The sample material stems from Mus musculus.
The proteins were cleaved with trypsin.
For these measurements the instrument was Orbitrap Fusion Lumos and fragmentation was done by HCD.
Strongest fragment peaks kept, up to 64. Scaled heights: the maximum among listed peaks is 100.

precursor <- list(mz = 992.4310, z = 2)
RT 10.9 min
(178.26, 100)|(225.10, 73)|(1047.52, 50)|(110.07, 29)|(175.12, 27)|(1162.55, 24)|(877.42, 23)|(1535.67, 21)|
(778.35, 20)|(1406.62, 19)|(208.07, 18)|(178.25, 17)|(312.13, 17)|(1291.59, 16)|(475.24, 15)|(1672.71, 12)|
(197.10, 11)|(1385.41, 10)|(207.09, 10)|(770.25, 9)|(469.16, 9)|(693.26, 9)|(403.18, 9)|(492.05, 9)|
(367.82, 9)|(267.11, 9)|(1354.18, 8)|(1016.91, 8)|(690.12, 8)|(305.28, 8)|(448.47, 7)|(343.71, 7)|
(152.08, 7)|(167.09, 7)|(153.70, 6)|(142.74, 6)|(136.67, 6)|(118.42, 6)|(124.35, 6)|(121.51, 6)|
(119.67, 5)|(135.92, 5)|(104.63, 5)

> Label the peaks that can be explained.
110.07 is Imm-H; 175.12 is y1; 197.10 is a2; 207.09 is b2-18; 225.10 is b2; 267.11 is internal HE; 312.13 is b3; 403.18 is internal VSSE; 469.16 is b8^2+; 475.24 is y3; 693.26 is b6; 778.35 is y6; 877.42 is y7; 1047.52 is y9; 1162.55 is y10; 1291.59 is y11; 1406.62 is y12; 1535.67 is y13; 1672.71 is y14

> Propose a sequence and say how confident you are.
{"SHSHEDEDGIVSSEYHR": "99%"}

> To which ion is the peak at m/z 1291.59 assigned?
m/z 1291.59 is identified as y11, representing the last 11 residues (EDGIVSSEYHR), charge 1+.

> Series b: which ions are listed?
b2, b3, b6 and b8.

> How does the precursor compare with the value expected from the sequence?
With a calculated m/z of 992.4250, the error comes to +6.0 ppm.